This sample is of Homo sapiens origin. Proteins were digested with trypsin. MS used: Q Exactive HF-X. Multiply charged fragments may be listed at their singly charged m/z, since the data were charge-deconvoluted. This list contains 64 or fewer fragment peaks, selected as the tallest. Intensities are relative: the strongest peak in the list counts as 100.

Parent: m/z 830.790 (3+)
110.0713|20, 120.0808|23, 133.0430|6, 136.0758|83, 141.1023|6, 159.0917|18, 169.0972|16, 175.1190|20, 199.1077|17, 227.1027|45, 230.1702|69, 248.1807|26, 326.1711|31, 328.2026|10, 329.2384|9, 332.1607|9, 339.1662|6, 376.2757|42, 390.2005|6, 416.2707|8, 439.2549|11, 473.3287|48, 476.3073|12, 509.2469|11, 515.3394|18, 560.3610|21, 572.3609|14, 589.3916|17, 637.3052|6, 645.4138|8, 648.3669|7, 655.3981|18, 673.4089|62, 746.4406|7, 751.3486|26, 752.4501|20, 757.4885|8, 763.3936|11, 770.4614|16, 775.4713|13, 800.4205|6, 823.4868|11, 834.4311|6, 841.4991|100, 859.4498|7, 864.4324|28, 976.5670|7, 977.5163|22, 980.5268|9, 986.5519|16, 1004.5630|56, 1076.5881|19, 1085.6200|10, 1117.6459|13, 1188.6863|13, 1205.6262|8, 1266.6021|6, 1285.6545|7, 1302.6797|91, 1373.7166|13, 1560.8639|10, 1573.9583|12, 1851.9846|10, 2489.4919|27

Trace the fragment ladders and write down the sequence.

Neutral precursor mass: 2489.348 Da, from m/z 830.790 at charge 3+.

Start at 19.018 (water plus a proton) and follow the y series from the C-terminus:
y1 175.1190: +156.1012 = R
y ion 509.2469: +334.1279 = a gap (residues unknown)
y ion 637.3052: +128.0583 = Q
y ion 751.3486: +114.0434 = N
y ion 864.4324: +113.0838 = L/I
y ion 977.5163: +113.0839 = L/I
y ion 1076.5881: +99.0718 = V
y ion 1205.6262: +129.0381 = E
y ion 1302.6797: +97.0535 = P
y ion 1373.7166: +71.0369 = A
The last y ion falls 1116.64 short of MH+, which corresponds to a gap (residues unknown)

b series, N-terminal residue first, counted from a proton (1.007):
b2 416.2707: +415.2634 = possibly S + V, after taking off the terminal +229.16
b3 515.3394: +99.0687 = V
b4 572.3609: +57.0215 = G
b5 673.4089: +101.0480 = T
b6 770.4614: +97.0525 = P
b7 841.4991: +71.0377 = A
b8 1004.5630: +163.0639 = Y
b9 1117.6459: +113.0829 = L/I
b10 1188.6863: +71.0404 = A

Putting the steps together: {415.2634}VGTPAYLAPEVLLNQ{334.1279}R. This is not a full sequence. Any L could be I.

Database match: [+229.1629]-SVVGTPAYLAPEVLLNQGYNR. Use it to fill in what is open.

415.2634 = [+229.1629]-SV (calculated 415.263)
334.1279 = GYN (calculated 334.128)
The whole peptide comes to 2489.348 Da, against 2489.348 measured.

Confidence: near certain, 99%
Identified fragments: 136.0758 immonium Y; 141.1023 PA-28 internal; 169.0972 PA internal; 175.1190 y1; 199.1077 TP internal; 227.1027 PE internal; 230.1702 tag ion; 326.1711 PEV internal; 332.1607 PAY internal; 416.2707 b2; 439.2549 PEVL internal; 509.2469 y4; 515.3394 b3; 572.3609 b4; 637.3052 y5; 645.4138 a5; 655.3981 b5-18; 673.4089 b5; 751.3486 y6; 752.4501 b6-18; 770.4614 b6; 823.4868 b7-18; 841.4991 b7; 864.4324 y7; 976.5670 a8; 977.5163 y8; 986.5519 b8-18; 1004.5630 b8; 1076.5881 y9; 1117.6459 b9; 1188.6863 b10; 1205.6262 y10; 1285.6545 y11-17; 1302.6797 y11; 1373.7166 y12